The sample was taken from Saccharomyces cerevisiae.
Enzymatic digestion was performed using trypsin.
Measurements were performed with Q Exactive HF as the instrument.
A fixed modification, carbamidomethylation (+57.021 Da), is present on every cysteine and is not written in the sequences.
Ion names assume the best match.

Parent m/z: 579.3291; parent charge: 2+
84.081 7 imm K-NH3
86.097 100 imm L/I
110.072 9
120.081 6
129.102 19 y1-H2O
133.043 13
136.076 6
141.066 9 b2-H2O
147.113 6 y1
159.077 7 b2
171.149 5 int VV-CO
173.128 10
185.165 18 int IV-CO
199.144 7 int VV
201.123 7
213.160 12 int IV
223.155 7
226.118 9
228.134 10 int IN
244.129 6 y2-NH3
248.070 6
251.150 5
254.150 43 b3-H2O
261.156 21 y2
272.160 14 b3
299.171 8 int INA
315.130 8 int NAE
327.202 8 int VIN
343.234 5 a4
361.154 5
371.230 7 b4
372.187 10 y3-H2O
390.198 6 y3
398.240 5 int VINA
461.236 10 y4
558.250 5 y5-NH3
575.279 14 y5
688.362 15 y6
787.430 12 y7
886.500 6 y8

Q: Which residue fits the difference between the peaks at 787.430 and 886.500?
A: With a residue mass of 99.068, valine (V) matches the gap of 99.070.

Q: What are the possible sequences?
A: GTIVVINAENK 99%

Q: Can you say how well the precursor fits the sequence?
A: The calculated m/z is 579.3299, so the error is -1.3 ppm.